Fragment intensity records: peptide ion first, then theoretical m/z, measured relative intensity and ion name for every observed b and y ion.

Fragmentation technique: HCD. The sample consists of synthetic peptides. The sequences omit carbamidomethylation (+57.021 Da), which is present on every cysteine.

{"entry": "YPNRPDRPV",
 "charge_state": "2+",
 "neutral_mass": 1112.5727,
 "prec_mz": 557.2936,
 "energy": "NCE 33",
 "peaks": [[215.139,375,"y_2"],[371.240,624,"y_3"],[450.228,999,"b_7^2"],[475.762,250,"y_8^2"],[531.267,250,"b_4"],[583.320,500,"y_5"],[743.347,749,"b_6"]]}

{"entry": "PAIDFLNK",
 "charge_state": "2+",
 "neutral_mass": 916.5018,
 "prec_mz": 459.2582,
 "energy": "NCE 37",
 "peaks": [[147.113,230,"y_1"],[169.097,999,"b_2"],[261.156,919,"y_2"],[282.181,140,"b_3"],[374.240,290,"y_3"],[397.208,450,"b_4"],[521.308,260,"y_4"],[544.277,140,"b_5"],[636.335,200,"y_5"],[657.361,10,"b_6"],[749.419,140,"y_6"],[820.456,180,"y_7"]]}

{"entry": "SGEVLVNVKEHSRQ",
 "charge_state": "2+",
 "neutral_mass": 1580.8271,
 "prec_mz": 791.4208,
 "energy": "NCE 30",
 "peaks": [[145.061,125,"b_2"],[147.076,62,"y_1"],[274.103,812,"b_3"],[373.172,562,"b_4"],[390.210,250,"y_3"],[486.256,624,"b_5"],[527.268,437,"y_4"],[548.797,250,"y_9^2"],[585.324,187,"b_6"],[605.339,250,"y_10^2"],[654.873,250,"y_11^2"],[656.311,437,"y_5"],[718.386,187,"b_13^2"],[719.394,187,"y_12^2"],[784.406,687,"y_6"],[798.436,187,"b_8"],[883.474,250,"y_7"],[997.517,999,"y_8"],[1055.573,125,"b_10"],[1096.586,687,"y_9"],[1192.632,125,"b_11"],[1209.670,312,"y_10"]]}

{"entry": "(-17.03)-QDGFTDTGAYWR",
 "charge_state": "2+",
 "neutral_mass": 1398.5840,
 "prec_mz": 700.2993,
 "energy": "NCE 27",
 "peaks": [[175.119,490,"y_1"],[361.198,490,"y_2"],[431.156,360,"b_4"],[524.262,559,"y_3"],[532.204,659,"b_5"],[595.299,270,"y_4"],[647.231,70,"b_6"],[652.320,899,"y_5"],[748.278,240,"b_7"],[753.368,859,"y_6"],[805.300,70,"b_8"],[868.395,999,"y_7"],[876.337,120,"b_9"],[969.442,979,"y_8"]]}

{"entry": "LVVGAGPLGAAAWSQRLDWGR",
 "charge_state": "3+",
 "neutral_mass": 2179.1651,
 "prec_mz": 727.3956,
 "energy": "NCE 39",
 "peaks": [[175.119,210,"y_1"],[213.160,490,"b_2"],[232.140,40,"y_2"],[369.250,20,"b_4"],[418.220,999,"y_3"],[533.247,30,"y_4"],[602.305,30,"y_9^2"],[637.823,50,"y_10^2"],[646.331,60,"y_5"],[673.342,70,"y_11^2"],[708.860,50,"y_12^2"],[737.371,260,"y_13^2"],[793.913,100,"y_14^2"],[842.439,160,"y_15^2"],[870.950,200,"y_16^2"],[906.469,90,"y_17^2"],[934.979,270,"y_18^2"],[984.514,200,"y_19^2"],[1017.522,10,"y_8"],[1203.602,20,"y_9"]]}

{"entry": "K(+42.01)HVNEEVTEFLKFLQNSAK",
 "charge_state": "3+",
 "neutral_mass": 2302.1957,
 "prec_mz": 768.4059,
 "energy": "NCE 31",
 "peaks": [[147.113,200,"y_1"],[218.150,110,"y_2"],[305.182,110,"y_3"],[308.172,999,"b_2"],[390.188,70,"b_6^2"],[407.240,240,"b_3"],[419.225,120,"y_4"],[439.722,40,"b_7^2"],[468.269,190,"y_8^2"],[490.246,120,"b_8^2"],[521.283,80,"b_4"],[524.811,70,"y_9^2"],[547.283,160,"y_5"],[554.767,80,"b_9^2"],[598.345,140,"y_10^2"],[650.326,150,"b_5"],[660.367,330,"y_6"],[662.867,40,"y_11^2"],[713.390,150,"y_12^2"],[762.925,90,"y_13^2"],[779.368,360,"b_6"],[807.436,879,"y_7"],[822.425,120,"b_13^2"],[827.446,40,"y_14^2"],[878.437,350,"b_7"],[891.967,80,"y_15^2"],[935.531,579,"y_8"],[942.996,40,"b_15^2"],[948.989,390,"y_16^2"],[979.484,90,"b_8"],[998.523,569,"y_17^2"],[1048.615,240,"y_9"],[1067.052,130,"y_18^2"],[1108.527,300,"b_9"],[1195.683,210,"y_10"],[1255.595,300,"b_10"],[1324.726,90,"y_11"],[1368.679,190,"b_11"],[1425.774,150,"y_12"]]}

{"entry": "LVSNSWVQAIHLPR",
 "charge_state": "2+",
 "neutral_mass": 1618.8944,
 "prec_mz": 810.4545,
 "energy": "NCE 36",
 "peaks": [[175.119,999,"y_1"],[213.160,360,"b_2"],[272.172,759,"y_2"],[300.192,80,"b_3"],[385.256,160,"y_3"],[522.315,480,"y_4"],[635.399,130,"y_5"],[706.436,460,"y_6"],[834.494,889,"y_7"],[933.563,729,"y_8"],[1119.642,160,"y_9"],[1206.674,140,"y_10"],[1407.749,110,"y_12"]]}